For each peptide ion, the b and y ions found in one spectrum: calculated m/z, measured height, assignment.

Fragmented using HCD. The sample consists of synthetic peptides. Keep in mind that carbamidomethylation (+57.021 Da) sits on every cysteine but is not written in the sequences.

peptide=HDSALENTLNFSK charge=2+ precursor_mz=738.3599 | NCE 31
	147.113 | 130 [y1+]
	234.145 | 300 [y2+]
	253.093 | 1000 [b2+]
	340.125 | 140 [b3+]
	381.213 | 220 [y3+]
	384.170 | 20 [b7++]
	411.162 | 180 [b4+]
	434.693 | 100 [b8++]
	491.235 | 20 [b9++]
	495.256 | 270 [y4+]
	524.246 | 190 [b5+]
	608.340 | 100 [y5+]
	621.791 | 70 [b11++]
	653.289 | 160 [b6+]
	665.307 | 10 [b12++]
	709.388 | 70 [y6+]
	767.332 | 80 [b7+]
	823.431 | 150 [y7+]
	868.380 | 140 [b8+]
	952.473 | 180 [y8+]
	981.464 | 120 [b9+]
	1065.557 | 130 [y9+]
	1095.506 | 180 [b10+]
	1136.595 | 110 [y10+]
	1223.627 | 420 [y11+]
	1242.575 | 70 [b11+]
	1329.607 | 40 [b12+]
	1338.654 | 290 [y12+]

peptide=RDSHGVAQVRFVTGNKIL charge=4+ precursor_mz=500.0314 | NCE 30
	132.102 | 610 [y1+]
	245.186 | 520 [y2+]
	248.617 | 701 [b4++]
	272.135 | 377 [b2+]
	277.128 | 1000 [b5++]
	326.662 | 688 [b6++]
	359.167 | 130 [b3+]
	362.180 | 364 [b7++]
	369.532 | 78 [b10+++]
	373.281 | 39 [y3+]
	418.555 | 117 [b11+++]
	426.210 | 299 [b8++]
	451.578 | 234 [b12+++]
	475.744 | 52 [b9++]
	485.260 | 286 [b13+++]
	496.226 | 143 [b4+]
	504.267 | 247 [b14+++]
	542.282 | 442 [b15+++]
	553.248 | 312 [b5+]
	553.794 | 78 [b10++]
	575.997 | 78 [y16+++]
	584.980 | 130 [b16+++]
	614.339 | 78 [y17+++]
	622.675 | 65 [b17+++]
	627.329 | 91 [b11++]
	645.393 | 52 [y6+]
	652.316 | 65 [b6+]
	673.401 | 299 [y12++]
	676.863 | 442 [b12++]
	722.935 | 52 [y13++]
	727.387 | 312 [b13++]
	751.446 | 104 [y14++]
	755.897 | 649 [b14++]
	812.919 | 922 [b15++]
	876.966 | 39 [b16++]

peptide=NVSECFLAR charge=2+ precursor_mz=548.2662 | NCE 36
	175.119 | 110 [y1+]
	214.119 | 140 [b2+]
	246.156 | 60 [y2+]
	301.151 | 20 [b3+]
	359.240 | 50 [y3+]
	506.309 | 80 [y4+]
	666.339 | 210 [y5+]
	795.382 | 140 [y6+]
	882.414 | 1000 [y7+]
	981.482 | 10 [y8+]